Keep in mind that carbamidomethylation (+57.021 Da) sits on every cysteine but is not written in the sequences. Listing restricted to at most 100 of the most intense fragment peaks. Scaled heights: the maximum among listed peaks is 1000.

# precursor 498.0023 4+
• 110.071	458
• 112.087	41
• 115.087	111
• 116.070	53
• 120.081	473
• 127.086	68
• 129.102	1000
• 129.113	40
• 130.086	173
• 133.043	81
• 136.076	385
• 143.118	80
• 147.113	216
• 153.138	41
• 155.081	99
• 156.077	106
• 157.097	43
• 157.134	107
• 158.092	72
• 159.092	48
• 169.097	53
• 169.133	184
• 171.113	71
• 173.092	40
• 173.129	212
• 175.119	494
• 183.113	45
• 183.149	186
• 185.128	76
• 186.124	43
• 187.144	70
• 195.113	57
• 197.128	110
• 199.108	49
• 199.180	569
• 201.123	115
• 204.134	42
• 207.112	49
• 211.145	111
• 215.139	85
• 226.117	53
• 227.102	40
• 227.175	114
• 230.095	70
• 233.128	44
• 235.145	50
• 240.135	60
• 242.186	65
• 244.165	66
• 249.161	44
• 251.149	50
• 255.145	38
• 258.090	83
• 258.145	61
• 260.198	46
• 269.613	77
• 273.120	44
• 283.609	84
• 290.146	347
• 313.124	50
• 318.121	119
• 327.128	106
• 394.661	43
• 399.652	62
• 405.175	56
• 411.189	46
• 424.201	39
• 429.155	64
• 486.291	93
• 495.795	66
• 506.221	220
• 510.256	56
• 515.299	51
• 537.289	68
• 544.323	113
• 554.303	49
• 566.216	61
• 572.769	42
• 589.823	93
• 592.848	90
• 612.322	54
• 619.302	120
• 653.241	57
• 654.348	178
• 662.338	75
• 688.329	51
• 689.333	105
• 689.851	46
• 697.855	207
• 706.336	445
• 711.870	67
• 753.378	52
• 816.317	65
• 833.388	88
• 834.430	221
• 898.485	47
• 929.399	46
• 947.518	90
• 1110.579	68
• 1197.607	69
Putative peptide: LIPCGNHSYLKSLTDDR (99%)
Molecular formula: C85H137N25O28S
Precursor error: +0.8 ppm
Bonds covered: 13 of 16
Precursor neutral mass: 1987.980 Da
Stretches of unproven order: G5-H7
Fragment assignments: y1 at 175.119, y2 at 290.146, y3 at 405.175, y4 at 506.221, y5 at 619.302, y6 at 706.336, y7 at 834.430, y8 at 947.518, y9 at 1110.579, y10 at 1197.607, y13^2 at 753.378, y14^2 at 833.388, b2 at 227.175, y1-NH3 at 158.092, y2-NH3 at 273.120, y6-H2O at 688.329, a2 at 199.180, int(PCGN) at 429.155, int(PCGNH) at 566.216, int(PCGNHS) at 653.241, immonium H at 110.071, immonium R-NH3 at 112.087, immonium R at 129.113, immonium C(cam) at 133.043, immonium Y at 136.076

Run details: Recorded for this sample: run type: standard. MS/MS fragmentation: HCD. The sample consists of synthetic peptides.